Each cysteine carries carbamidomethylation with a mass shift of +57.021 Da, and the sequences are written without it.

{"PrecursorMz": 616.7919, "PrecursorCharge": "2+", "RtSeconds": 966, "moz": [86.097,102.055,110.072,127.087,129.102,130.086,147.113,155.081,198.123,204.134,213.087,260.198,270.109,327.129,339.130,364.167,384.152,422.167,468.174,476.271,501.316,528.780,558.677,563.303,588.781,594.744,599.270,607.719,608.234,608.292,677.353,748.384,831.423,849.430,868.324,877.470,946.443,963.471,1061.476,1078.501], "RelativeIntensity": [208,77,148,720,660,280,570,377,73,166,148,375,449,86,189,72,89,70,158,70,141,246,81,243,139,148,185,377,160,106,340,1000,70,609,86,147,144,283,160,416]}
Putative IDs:
- GPN(+0.98)NTANSSEIK: secure
Monoisotopic mass: 1231.5681 Da
Explained intensity: 75%
Assigned peaks: {"y1": 147.113, "y2": 260.198, "y4": 476.271, "y5": 563.303, "y6": 677.353, "y7": 748.384, "y8": 849.430, "y9": 963.471, "y10": 1078.501, "b2": 155.081, "b3": 270.109, "b4": 384.152, "y1-H2O": 129.102, "y1-NH3": 130.086, "y8-H2O": 831.423, "y9-NH3": 946.443, "y10-NH3": 1061.476, "b5-NH3": 468.174, "a2": 127.087, "internal-PN(+0.98)": 213.087, "internal-PN(+0.98)N": 327.129, "L/I immonium": 86.097, "E immonium": 102.055}

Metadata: The biological material was derived from Homo sapiens. Sample details: strain: U2OS; treatment: untreated; time: 0 h; extract: His10-SUMO-2 conjugate purification (denaturing). Enzyme: trypsin. Fragmentation type: HCD.